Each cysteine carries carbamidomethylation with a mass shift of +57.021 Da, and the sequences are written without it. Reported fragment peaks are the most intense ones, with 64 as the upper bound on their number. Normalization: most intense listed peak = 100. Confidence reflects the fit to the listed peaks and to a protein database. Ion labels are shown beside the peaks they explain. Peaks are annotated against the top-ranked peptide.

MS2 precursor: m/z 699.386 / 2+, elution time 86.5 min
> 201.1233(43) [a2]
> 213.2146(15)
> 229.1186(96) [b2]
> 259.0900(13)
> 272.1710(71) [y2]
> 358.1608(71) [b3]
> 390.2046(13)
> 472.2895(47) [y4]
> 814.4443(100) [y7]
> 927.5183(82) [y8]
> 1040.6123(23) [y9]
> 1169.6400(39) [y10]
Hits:
#1 VEELLDQVSLPR [confident, 99%]
Calculated monoisotopic mass: 1396.7562 Da; Share of listed intensity explained: 93%; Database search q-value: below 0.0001; Protein: ABC transporter ATP-binding protein (NMQ05_11845, A0ACD4B2I8); Precursor neutral mass: 1396.757 Da

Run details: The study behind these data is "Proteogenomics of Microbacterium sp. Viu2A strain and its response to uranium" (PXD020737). This one is from Microbacterium sp. Experimental condition: strain: Viu2A. Proteins were proteolysed with trypsin. Instrument | Q Exactive HF.